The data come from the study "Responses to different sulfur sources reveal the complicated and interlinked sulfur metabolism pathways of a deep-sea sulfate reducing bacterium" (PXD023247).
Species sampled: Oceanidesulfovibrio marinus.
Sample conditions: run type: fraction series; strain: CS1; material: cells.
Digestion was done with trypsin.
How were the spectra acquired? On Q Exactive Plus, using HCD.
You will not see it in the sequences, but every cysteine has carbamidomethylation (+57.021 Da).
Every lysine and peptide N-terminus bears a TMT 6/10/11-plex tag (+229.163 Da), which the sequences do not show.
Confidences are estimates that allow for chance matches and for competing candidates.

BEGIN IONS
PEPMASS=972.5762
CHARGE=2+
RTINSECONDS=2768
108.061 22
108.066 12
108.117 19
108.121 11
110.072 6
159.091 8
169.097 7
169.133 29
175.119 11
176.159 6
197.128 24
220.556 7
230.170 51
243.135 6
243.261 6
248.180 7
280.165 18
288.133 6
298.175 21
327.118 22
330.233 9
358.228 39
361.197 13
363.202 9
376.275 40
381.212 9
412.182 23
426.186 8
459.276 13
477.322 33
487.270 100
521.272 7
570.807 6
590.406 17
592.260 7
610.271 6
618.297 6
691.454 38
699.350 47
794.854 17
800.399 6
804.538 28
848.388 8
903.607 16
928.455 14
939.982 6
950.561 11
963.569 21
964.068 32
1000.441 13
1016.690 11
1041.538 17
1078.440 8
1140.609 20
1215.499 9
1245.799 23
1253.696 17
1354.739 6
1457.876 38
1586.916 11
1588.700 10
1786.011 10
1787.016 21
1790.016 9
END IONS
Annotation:
ion	m/z
intact tag	230.170
a1	330.233
b1	358.228
y1	376.275
a2	459.276
y2	477.322
b2	487.270
y3	590.406
y4	691.454
b4	699.350
b5	800.399
y5	804.538
y6	903.607
b6	928.455
p-H2O^2	963.569
p-NH3^2	964.068
y7	1016.690
b7	1041.538
b8	1140.609
y9	1245.799
b9	1253.696
b10	1354.739
y11	1457.876
y12	1586.916
Likeliest peptide: QEPDTQLVITLTK 99%
Modified residues: only the fixed ones | Theoretical neutral mass: 1943.1345 Da | Precursor mass error: +1.7 ppm | Bonds covered: 11 of 12 | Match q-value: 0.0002 | Observed mass: 1943.138 Da | Order not fixed by the main ion series: P3-D4